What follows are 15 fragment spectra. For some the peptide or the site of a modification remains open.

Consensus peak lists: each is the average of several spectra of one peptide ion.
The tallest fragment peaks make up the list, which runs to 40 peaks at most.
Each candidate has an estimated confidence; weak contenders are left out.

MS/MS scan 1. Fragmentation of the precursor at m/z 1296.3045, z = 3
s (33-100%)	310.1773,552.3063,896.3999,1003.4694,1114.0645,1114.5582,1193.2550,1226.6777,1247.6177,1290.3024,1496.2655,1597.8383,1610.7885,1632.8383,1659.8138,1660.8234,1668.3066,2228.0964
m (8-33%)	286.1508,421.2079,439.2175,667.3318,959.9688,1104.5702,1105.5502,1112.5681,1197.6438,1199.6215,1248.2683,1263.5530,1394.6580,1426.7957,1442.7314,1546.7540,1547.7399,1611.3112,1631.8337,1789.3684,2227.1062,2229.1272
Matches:
#1 ERPGVMFADMELIGIPHTIVLGDRN[Deamidated]LDNDDIEYK [90%]
Interpreted peaks: 286.15 b2 | 310.18 y2 | 421.21 y3-H2O | 439.22 y3 | 552.31 y4 | 667.33 y5 | 896.40 y7 | 1003.47 b9 | 1105.55 y19-H2O(2+) | 1114.56 y19(2+) | 1199.62 y21(2+) | 1247.62 y22-NH3(2+) | 1263.55 b11 | 1290.30 p-H2O(3+) | 1442.73 y25(2+) | 1496.27 b27(2+) | 1546.75 b14 | 1547.74 b14 iso1 | 1610.79 b29(2+) | 1611.31 b29(2+) iso1 | 1631.83 a15 | 1632.84 a15 iso1 | 1659.81 b15 | 1660.82 b15 iso1 | 1668.31 b30(2+) | 1789.37 b32(2+) | 2228.10 y19 | 2229.13 y19 iso1

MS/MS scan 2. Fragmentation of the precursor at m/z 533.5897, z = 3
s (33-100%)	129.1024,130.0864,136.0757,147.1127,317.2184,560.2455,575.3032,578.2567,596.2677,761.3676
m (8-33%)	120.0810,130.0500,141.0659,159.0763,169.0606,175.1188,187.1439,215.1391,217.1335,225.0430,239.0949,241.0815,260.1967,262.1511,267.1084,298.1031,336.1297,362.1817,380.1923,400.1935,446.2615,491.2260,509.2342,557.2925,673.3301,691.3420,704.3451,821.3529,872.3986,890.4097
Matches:
#1 EIHESIEGEEEGLK [99%]
Interpreted peaks: 129.10 y1-H2O | 130.09 y1-NH3 | 147.11 y1 | 215.14 a2 | 260.20 y2 | 267.11 internal-HE | 317.22 y3 | 362.18 b3-H2O | 380.19 b3 | 446.26 y4 | 491.23 b4-H2O | 509.23 b4 | 557.29 y5-H2O | 575.30 y5 | 578.26 b5-H2O | 596.27 b5 | 691.34 b6-H2O | 704.35 y6 | 761.37 y7 | 872.40 y8-H2O | 890.41 y8

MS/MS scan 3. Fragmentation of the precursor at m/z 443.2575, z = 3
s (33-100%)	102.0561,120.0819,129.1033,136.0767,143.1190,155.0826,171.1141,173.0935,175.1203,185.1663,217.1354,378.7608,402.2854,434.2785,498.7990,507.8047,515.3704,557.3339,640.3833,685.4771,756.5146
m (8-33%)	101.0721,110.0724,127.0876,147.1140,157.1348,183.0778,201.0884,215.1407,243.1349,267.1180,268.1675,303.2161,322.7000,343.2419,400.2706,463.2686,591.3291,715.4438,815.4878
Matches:
#1 EAIEEAGLIVKR [99%]
Interpreted peaks: 102.06 a1 | 143.12 internal-GL-CO | 171.11 internal-GL | 173.09 a2 | 175.12 y1 | 183.08 b2-H2O | 201.09 b2 | 215.14 internal-IE-CO | 243.13 internal-IE | 303.22 y2 | 343.24 y6(2+) | 378.76 y7(2+) | 402.29 y3 | 434.28 y8-H2O(2+) | 498.80 y9-H2O(2+) | 507.80 y9(2+) | 515.37 y4 | 685.48 y6 | 756.51 y7

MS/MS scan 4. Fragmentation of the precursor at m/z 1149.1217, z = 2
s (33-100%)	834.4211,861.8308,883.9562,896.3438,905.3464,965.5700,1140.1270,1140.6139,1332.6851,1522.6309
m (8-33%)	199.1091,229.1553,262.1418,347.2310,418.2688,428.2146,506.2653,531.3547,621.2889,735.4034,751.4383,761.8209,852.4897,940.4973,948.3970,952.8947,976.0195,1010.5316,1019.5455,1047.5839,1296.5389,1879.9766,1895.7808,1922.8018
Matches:
#1 EALRGHAAQLSQYNQVLASLK [90%]
Interpreted peaks: 347.23 y3 | 418.27 y4 | 531.35 y5 | 735.40 b7 | 834.42 b15(2+) | 883.96 b16(2+) | 940.50 b17(2+) | 976.02 b18(2+) | 1010.53 b19-H2O(2+) | 1019.55 b19(2+) | 1047.58 b10 | 1140.13 p-H2O(2+) | 1140.61 p-NH3(2+) | 1879.98 b17

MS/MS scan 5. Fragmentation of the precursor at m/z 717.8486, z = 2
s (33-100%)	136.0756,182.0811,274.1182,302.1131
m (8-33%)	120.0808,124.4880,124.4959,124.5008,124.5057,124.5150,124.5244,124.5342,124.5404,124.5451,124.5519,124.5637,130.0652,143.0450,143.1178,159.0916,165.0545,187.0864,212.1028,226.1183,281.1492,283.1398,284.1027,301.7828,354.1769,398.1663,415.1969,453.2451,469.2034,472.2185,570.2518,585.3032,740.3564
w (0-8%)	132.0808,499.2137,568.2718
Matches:
#1 DWLGLTDPNAAVY [99%]
Interpreted peaks: 136.08 immonium Y | 159.09 immonium W | 182.08 y1 | 212.10 internal-PN | 274.12 a2 | 281.15 y2 | 283.14 internal-PNA | 284.10 b2-H2O | 302.11 b2 | 354.18 internal-PNAA | 398.17 internal-DPNA | 415.20 b3 | 453.25 internal-PNAAV | 472.22 b4 | 585.30 b5

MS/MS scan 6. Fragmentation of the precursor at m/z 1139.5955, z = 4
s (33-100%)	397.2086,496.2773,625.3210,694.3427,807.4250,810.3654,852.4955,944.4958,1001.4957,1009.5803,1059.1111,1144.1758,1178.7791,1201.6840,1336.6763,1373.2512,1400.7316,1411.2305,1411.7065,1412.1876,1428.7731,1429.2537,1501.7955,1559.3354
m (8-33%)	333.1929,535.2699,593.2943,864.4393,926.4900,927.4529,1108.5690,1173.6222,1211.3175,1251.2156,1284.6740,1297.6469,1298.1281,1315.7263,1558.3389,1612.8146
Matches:
#1 E[Glu->pyro-Glu]QLEDNVVLGTLM[Oxidation]LEQDEVDGLVSGAVHTTAN[Deamidated]TIRPPLQLIK [90%]
Interpreted peaks: 810.37 b7 | 852.50 y15(2+) | 1009.58 y19(2+) | 1059.11 y20(2+) | 1144.18 y22(2+) | 1178.78 y10 | 1201.68 y23(2+) | 1251.22 y24(2+) | 1315.73 y25(2+) | 1373.25 y26(2+) | 1428.77 y27-NH3(2+) | 1429.25 y27-NH3(2+) iso1 | 1501.80 y28(2+) | 1558.34 y29(2+)

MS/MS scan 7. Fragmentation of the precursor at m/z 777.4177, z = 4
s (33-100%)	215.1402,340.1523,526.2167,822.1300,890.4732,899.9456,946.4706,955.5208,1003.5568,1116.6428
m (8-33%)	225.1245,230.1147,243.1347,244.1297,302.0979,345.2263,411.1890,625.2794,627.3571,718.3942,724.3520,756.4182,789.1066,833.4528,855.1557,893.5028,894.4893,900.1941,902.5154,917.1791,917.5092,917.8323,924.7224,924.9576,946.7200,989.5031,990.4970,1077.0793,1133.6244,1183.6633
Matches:
#1 ELDADVVVIGSRNPSISTHLLGSNASSVIR [90%]
Interpreted peaks: 215.14 a2 | 225.12 b2-H2O | 243.13 b2 | 302.10 internal-DAD | 340.15 b3-H2O | 411.19 b4-H2O | 526.22 b5-H2O | 625.28 b6-H2O | 627.36 y12(2+) | 718.39 y21(3+) | 724.35 b7-H2O | 789.11 y23(3+) | 822.13 y24(3+) | 833.45 y8 | 855.16 y25(3+) | 890.47 y9 | 893.50 y26(3+) | 917.18 y27(3+) | 917.51 y27(3+) iso1 | 917.83 y27(3+) iso2 | 955.52 y28(3+) | 1003.56 y10 | 1077.08 y21(2+) | 1116.64 y11 | 1133.62 y22(2+)

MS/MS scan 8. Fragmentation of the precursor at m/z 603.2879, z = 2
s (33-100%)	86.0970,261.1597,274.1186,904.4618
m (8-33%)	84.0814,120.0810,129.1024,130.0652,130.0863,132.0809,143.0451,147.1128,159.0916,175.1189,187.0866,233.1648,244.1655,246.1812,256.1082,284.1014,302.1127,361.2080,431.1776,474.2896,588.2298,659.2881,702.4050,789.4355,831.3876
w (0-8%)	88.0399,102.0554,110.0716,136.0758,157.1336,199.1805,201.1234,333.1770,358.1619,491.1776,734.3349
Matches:
#1 DWN[Deamidated]SVEIDVK [99%]
Interpreted peaks: 84.08 immonium K-NH3 | 86.10 immonium L/I | 88.04 a1 | 102.06 immonium E | 129.10 y1-H2O | 130.09 y1-NH3 | 147.11 y1 | 159.09 immonium W | 246.18 y2 | 274.12 a2 | 284.10 b2-H2O | 302.11 b2 | 358.16 internal-EID | 361.21 y3 | 431.18 internal-N[Deamidated]SVE | 474.29 y4 | 702.41 y6 | 789.44 y7 | 904.46 y8

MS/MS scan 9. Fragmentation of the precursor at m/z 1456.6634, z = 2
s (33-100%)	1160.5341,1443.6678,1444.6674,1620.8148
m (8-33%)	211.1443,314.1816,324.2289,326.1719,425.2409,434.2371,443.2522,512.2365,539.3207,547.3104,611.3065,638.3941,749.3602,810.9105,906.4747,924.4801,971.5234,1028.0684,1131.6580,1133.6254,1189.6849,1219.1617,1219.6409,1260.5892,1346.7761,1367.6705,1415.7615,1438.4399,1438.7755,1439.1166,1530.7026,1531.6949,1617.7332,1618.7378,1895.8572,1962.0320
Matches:
#1 ELTVIGSWMN[Deamidated]YSSPWPGQEWETASR [90%]
Interpreted peaks: 326.17 b3-H2O | 425.24 b4-H2O | 434.24 y4 | 443.25 b4 | 749.36 y6 | 1160.53 y10 | 1443.67 y12 | 1444.67 y12 iso1 | 1530.70 y13 | 1531.69 y13 iso1 | 1617.73 y14 | 1618.74 y14 iso1

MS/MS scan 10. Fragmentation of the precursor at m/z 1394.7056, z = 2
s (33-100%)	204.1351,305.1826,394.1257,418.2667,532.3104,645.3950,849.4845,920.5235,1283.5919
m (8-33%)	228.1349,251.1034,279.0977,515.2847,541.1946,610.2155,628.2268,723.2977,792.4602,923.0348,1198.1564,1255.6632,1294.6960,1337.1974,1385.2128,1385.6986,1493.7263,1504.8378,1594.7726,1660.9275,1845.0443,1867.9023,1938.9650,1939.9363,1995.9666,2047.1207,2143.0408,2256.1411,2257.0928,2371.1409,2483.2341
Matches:
#1 DYDFSISDALRPLTSSVAGFLN[Deamidated]LTGK [99%]
Interpreted peaks: 204.14 y2 | 228.13 internal-VAG | 251.10 a2 | 279.10 b2 | 305.18 y3 | 394.13 b3 | 418.27 y4 | 515.28 y5-H2O | 541.19 b4 | 610.22 b5-H2O | 628.23 b5 | 723.30 b6-H2O | 1198.16 y23(2+) | 1255.66 y24(2+) | 1283.59 b11 | 1337.20 y25(2+) | 1385.70 p-H2O(2+) | 1493.73 b13 | 1594.77 b14 | 1867.90 b17 | 1938.97 b18 | 1995.97 b19 | 2143.04 b20 | 2256.14 b21 | 2371.14 b22

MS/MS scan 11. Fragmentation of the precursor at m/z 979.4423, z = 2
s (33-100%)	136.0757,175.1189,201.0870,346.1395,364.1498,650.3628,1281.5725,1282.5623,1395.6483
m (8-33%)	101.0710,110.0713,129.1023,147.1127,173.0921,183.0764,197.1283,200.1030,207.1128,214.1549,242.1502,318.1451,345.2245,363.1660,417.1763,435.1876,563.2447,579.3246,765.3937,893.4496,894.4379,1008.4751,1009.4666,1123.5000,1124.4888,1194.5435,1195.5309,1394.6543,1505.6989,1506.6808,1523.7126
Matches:
#1 EAYAQLSADDEN[Deamidated]ASFAVR [99%]
Interpreted peaks: 101.07 immonium Q | 136.08 immonium Y | 173.09 a2 | 175.12 y1 | 183.08 b2-H2O | 200.10 internal-AQ | 201.09 b2 | 214.15 internal-QL-CO | 242.15 internal-QL | 345.22 y3 | 346.14 b3-H2O | 363.17 internal-YAQ | 364.15 b3 | 417.18 b4-H2O | 435.19 b4 | 563.24 b5 | 579.32 y5 | 650.36 y6 | 765.39 y7 | 894.44 y8 | 1009.47 y9 | 1124.49 y10 | 1195.53 y11 | 1282.56 y12 | 1395.65 y13 | 1505.70 y14-H2O | 1506.68 y14-NH3 | 1523.71 y14

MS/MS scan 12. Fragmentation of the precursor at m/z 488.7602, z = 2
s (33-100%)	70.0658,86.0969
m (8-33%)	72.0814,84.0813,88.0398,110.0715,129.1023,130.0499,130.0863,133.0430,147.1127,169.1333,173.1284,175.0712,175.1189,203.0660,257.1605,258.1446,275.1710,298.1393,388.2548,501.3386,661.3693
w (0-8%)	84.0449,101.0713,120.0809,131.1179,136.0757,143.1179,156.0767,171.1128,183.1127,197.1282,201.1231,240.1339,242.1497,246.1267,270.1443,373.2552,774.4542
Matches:
#1 DSLC[Carbamidomethyl]LLQK [99%]
Interpreted peaks: 84.04 immonium Q-NH3 | 84.08 immonium K-NH3 | 86.10 immonium L/I | 88.04 a1 | 101.07 immonium Q | 129.10 y1-H2O | 130.09 y1-NH3 | 133.04 immonium C(cam) | 147.11 y1 | 173.13 internal-SL-CO | 175.07 a2 | 183.11 internal-SL-H2O | 201.12 internal-SL | 203.07 b2 | 242.15 internal-LQ | 257.16 y2-H2O | 258.14 y2-NH3 | 275.17 y2 | 298.14 b3-H2O | 388.25 y3 | 501.34 y4 | 661.37 y5 | 774.45 y6

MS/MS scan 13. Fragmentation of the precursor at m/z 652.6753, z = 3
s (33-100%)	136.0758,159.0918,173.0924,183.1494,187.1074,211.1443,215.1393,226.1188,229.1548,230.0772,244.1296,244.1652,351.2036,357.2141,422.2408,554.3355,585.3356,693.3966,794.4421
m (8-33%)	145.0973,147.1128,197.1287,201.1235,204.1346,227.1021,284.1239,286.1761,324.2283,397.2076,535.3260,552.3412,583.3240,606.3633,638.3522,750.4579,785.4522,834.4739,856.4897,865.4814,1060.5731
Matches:
#1 DNFPLLLDYATSAIAFGK [99%]
Interpreted peaks: 136.08 immonium Y | 147.11 y1 | 187.11 y2-NH3 | 204.13 y2 | 230.08 b2 | 324.23 internal-PLL | 351.20 y3 | 422.24 y4 | 535.33 y5 | 552.34 internal-PLLLD | 606.36 y6 | 693.40 y7 | 794.44 y8 | 865.48 y9

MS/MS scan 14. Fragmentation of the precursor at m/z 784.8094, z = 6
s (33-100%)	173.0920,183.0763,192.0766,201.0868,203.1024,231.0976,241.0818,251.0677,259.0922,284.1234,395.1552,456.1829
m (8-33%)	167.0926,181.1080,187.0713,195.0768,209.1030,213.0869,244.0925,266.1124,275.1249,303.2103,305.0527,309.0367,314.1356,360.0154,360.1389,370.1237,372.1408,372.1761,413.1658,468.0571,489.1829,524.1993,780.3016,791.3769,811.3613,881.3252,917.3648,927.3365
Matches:
#1 EATEEELAHGHVHGAHDHHHDHDHDGC[Carbamidomethyl]C[Carbamidomethyl]GGHGHDHGHEHGGEG [60%]
Interpreted peaks: 173.09 a2 | 183.08 b2-H2O | 187.07 y2-H2O | 201.09 b2 | 244.09 y3-H2O | 284.12 b3-H2O | 360.14 internal-TEE | 372.18 internal-EEL | 413.17 b4-H2O | 456.18 y5 | 489.18 internal-TEEE | 927.34 y18(2+)

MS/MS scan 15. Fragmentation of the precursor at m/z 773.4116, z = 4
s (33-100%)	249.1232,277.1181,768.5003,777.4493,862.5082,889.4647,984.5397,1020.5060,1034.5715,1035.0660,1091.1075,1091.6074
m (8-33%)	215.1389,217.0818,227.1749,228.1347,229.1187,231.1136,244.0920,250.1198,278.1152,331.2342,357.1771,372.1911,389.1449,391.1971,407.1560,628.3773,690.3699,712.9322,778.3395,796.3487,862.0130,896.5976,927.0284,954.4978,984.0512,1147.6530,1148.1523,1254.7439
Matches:
#1 EFLENYLLTDEGLEAVN[Deamidated]KDKPLGAVALK [90%]
Interpreted peaks: 215.14 internal-LT | 217.08 internal-TD | 227.17 internal-LL | 228.13 internal-GAV | 244.09 internal-EN | 249.12 a2 | 250.12 internal-NY-CO | 277.12 b2 | 278.12 internal-NY | 331.23 y3 | 357.18 internal-LEN | 372.19 b3-H2O | 389.14 internal-ENY-H2O | 391.20 internal-NYL | 407.16 internal-ENY | 690.37 y20(3+) | 712.93 y14(2+) | 768.50 y8 | 777.45 y15(2+) | 778.34 b6-H2O | 796.35 b6 | 862.51 y17(2+) | 896.60 y9 | 927.03 y18(2+) | 984.54 y19(2+) | 1035.07 y20(2+) | 1091.61 y21(2+) | 1148.15 y22(2+) | 1254.74 y12

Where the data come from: Organism: Escherichia coli. For these spectra the fragmentation method was HCD.